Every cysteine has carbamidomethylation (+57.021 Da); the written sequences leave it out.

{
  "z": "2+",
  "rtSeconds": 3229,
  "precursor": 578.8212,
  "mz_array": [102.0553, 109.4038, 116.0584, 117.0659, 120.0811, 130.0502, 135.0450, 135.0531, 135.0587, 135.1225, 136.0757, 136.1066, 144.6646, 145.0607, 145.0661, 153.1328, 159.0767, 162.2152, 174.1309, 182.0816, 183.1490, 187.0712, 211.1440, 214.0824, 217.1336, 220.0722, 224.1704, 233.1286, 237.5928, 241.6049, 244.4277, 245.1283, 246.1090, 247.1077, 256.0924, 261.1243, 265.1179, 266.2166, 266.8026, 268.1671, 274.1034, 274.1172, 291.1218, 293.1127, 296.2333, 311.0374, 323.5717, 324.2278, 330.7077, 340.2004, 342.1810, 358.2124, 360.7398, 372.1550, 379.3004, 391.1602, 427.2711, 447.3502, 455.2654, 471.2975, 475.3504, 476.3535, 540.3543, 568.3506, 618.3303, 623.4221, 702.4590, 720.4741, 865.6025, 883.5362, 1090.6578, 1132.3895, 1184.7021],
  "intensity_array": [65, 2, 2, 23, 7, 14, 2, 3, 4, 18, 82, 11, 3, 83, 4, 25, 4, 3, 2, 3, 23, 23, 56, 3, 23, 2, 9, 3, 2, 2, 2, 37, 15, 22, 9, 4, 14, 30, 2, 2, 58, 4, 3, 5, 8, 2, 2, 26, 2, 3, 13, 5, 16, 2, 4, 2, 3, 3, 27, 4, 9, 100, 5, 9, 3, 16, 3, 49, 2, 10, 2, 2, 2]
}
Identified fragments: y1 +K[+6.0201] = 153.1328, y2 +I = 266.2166, y3 +L = 379.3004, y4 +P = 476.3535, y5 +F = 623.4221, y6 +P = 720.4741, y6++ = 360.7398, y7 +Y = 883.5362, b2 +SG = 145.0607, b3 +E = 274.1034, y1-H2O = 135.1225, y1-NH3 = 136.1066, b3-H2O = 256.0924, a2 = 117.0659, a3 = 246.1090, internal GE-CO = 159.0767, internal PL-CO = 183.1490, internal GE = 187.0712, internal PL = 211.1440, internal PF-CO = 217.1336, internal YP-CO = 233.1286, internal PF = 245.1283, internal YP = 261.1243, internal EY-CO = 265.1179, internal EY = 293.1127, internal PLI = 324.2278, internal PFP = 342.1810, internal FPL = 358.2124, internal PFPL = 455.2654, internal FPLI = 471.2975, internal PFPLI = 568.3506, Imm-E = 102.0553, Imm-F = 120.0811, Imm-Y = 136.0757
Possible identities:
1) SGEYPFPLIK[+6.0201], 0.99
Mass error: +0.6 ppm
Matched intensity: 86%
Species: Mus musculus
Measured neutral mass: 1155.628 Da
Order not shown by the fragments: S1-G2

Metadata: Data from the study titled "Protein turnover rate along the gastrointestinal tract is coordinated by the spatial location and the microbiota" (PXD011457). The sample was sourced from Mus musculus. Experimental condition: treatment: germ-free. Cleaved with trypsin. Fragmented by HCD.